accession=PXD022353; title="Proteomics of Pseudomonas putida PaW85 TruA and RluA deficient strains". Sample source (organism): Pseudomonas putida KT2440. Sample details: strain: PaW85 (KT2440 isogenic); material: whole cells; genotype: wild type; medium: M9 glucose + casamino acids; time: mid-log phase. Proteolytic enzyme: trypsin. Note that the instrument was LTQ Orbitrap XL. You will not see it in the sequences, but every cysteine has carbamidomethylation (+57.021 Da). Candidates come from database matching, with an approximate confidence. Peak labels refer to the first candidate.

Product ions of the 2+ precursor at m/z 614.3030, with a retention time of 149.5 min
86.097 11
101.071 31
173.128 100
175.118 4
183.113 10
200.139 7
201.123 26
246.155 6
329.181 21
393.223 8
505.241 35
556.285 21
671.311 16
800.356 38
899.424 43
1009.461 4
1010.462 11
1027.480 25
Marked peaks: 175.118 -> y1 +R | 246.155 -> y2 +A | 393.223 -> y3 +F | 556.285 -> y4 +Y | 671.311 -> y5 +D | 800.356 -> y6 +E | 899.424 -> y7 +V | 1027.480 -> y8 +Q | 201.123 -> b2 +SI | 329.181 -> b3 +Q | 1009.461 -> y8-H2O | 1010.462 -> y8-NH3 | 505.241 -> y8-H2O²⁺ | 183.113 -> b2-H2O | 173.128 -> a2 | 86.097 -> immonium L/I | 101.071 -> immonium Q
Best candidate: SIQVEDYFAR (99%)
PTMs: none; Elemental formula: C55H82N14O18; Precursor mass error: -1.4 ppm; Explained intensity: 98%; Protein: ornithine decarboxylase (speC, Q88PI6); Species: Pseudomonas putida